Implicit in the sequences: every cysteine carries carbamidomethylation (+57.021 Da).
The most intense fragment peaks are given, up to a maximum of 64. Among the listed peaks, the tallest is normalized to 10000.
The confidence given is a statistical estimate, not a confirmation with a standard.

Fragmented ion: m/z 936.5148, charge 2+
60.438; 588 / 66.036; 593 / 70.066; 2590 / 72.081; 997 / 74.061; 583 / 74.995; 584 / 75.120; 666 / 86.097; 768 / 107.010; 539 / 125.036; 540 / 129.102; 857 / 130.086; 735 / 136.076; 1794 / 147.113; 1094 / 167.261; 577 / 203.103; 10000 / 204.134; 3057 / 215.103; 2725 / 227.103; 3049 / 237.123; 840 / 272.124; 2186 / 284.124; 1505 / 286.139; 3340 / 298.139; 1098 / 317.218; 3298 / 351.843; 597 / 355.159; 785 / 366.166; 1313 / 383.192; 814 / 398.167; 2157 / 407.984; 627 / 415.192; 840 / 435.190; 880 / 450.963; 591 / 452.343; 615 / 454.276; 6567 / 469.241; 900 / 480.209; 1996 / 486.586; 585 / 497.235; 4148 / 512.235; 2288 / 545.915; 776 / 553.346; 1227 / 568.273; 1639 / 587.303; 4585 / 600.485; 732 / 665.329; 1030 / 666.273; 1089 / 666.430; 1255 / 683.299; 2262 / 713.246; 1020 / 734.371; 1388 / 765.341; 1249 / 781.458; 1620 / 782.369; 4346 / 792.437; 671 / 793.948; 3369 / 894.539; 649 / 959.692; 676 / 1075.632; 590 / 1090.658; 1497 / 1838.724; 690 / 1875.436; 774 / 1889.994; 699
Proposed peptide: VDAPEGNVPVIDLVHLGK
Reliability: high
Modified residues: none
Matched intensity: 58%
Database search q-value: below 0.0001
Species: Cryptococcus neoformans
Measured neutral mass: 1871.015 Da
Fragment assignments: 147.11 is y1, 204.13 is y2, 317.22 is y3, 454.28 is y4, 553.35 is y5, 666.43 is y6, 781.46 is y7, 894.54 is y8, 1090.66 is y10, 793.95 is y15++, 215.10 is b2, 286.14 is b3, 383.19 is b4, 512.24 is b5, 683.30 is b7, 782.37 is b8, 129.10 is y1-H2O, 130.09 is y1-NH3, 666.27 is b7-NH3, 765.34 is b8-NH3, 227.10 is int. PE, 284.12 is int. DAP, 298.14 is int. APE, 355.16 is int. APEG, 398.17 is int. PEGN, 497.24 is int. PEGNV, 70.07 is immonium P, 72.08 is immonium V, 86.10 is immonium L/I

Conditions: Taxon: Cryptococcus neoformans VNI. Cells were broken by bead beating in lysis buffer and the cytoplasmic extract was cleaned on a concentrator gel. Proteins were reduced, alkylated and digested in-gel with trypsin. Label-free nanoLC-MS/MS was run on an EASY-nLC1000 with a Q Exactive HF. Recorded for this sample: strain: clinical isolate 2807 (VNI); material: cytoplasmic protein extract of yeast cells; medium: minimal medium. The peptides result from digestion with trypsin. Instrument for these spectra: Q Exactive HF.